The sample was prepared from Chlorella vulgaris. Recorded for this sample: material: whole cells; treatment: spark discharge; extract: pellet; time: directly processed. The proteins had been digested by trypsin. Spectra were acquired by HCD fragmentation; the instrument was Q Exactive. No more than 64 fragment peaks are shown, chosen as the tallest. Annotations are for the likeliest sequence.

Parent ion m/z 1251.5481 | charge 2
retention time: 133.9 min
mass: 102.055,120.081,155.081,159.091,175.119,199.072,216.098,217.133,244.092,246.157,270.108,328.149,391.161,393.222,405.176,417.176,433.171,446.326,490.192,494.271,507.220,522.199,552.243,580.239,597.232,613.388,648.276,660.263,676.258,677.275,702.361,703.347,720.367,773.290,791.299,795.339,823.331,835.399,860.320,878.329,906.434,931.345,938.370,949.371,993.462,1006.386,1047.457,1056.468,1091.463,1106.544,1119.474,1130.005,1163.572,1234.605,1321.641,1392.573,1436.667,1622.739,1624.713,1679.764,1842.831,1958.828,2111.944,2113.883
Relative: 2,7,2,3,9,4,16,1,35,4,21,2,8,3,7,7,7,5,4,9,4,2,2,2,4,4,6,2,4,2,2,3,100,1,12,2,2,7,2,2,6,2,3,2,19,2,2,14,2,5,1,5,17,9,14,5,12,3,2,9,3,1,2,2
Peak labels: 175.12 y1, 246.16 y2, 393.22 y3, 494.27 y4, 720.37 y6, 835.40 y7, 906.43 y8, 993.46 y9, 1106.54 y10, 1163.57 y11, 1234.61 y12, 1321.64 y13, 1436.67 y14, 1622.74 y15, 1679.76 y16, 1842.83 y17, 2111.94 y20, 1056.47 y20^2+, 1130.01 y21^2+, 244.09 b2, 391.16 b3, 660.26 b6, 823.33 b7, 702.36 y6-H2O, 703.35 y6-NH3, 1047.46 y20-H2O^2+, 216.10 a2, 155.08 int PG, 270.11 int PGD, 328.15 int PET, 417.18 int FPGD, 433.17 int PGDY, 490.19 int PGDYG, 522.20 int DYGW, 102.06 immonium E, 120.08 immonium F, 159.09 immonium W
Top hit: (cam)-GEFPGDYGWDSAGLSADPETFAR, probability 0.65 or GE(cam)FPGDYGWDSAGLSADPETFAR, probability 0.05
The site of the modification is ambiguous.